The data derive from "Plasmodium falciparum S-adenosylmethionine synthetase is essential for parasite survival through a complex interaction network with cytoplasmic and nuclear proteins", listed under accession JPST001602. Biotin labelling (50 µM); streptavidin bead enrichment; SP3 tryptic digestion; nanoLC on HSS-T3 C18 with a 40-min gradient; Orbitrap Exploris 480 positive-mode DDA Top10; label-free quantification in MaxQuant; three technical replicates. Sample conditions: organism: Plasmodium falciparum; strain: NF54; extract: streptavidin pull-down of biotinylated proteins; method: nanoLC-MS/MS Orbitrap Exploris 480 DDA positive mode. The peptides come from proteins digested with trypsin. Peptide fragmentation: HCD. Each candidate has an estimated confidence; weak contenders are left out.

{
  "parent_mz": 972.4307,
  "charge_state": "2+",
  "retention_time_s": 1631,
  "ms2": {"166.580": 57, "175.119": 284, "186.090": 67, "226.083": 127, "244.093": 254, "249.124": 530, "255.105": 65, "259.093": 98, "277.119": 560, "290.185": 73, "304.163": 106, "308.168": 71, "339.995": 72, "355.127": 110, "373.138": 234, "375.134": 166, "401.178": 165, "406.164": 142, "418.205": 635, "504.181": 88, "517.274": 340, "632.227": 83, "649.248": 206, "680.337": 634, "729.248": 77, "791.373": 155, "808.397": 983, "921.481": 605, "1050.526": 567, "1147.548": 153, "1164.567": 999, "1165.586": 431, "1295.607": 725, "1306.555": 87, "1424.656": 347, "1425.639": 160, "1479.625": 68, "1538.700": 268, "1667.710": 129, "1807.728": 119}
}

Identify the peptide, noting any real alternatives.
FEENEMNEIQYVNER
ID confidence: 99%

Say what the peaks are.
175.119: y1, 226.083: int. EN-18, 244.093: int. EN, 249.124: a2, 259.093: int. EE, 277.119: b2, 304.163: y2, 355.127: int. EEN-18, 373.138: int. EEN, 375.134: int. NEM, 401.178: y3-17, 406.164: b3, 418.205: y3, 504.181: int. ENEM, 517.274: y4, 632.227: b5-17, 649.248: b5, 680.337: y5, 791.373: y6-17, 808.397: y6, 921.481: y7, 1050.526: y8, 1147.548: y9-17, 1164.567: y9, 1295.607: y10, 1424.656: y11, 1538.700: y12

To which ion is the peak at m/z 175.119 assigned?
m/z 175.119 = y1; the last residue (R), charge 1+.

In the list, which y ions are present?
y1, y2, y3, y4, y5, y6, y7, y8, y9, y10, y11 and y12.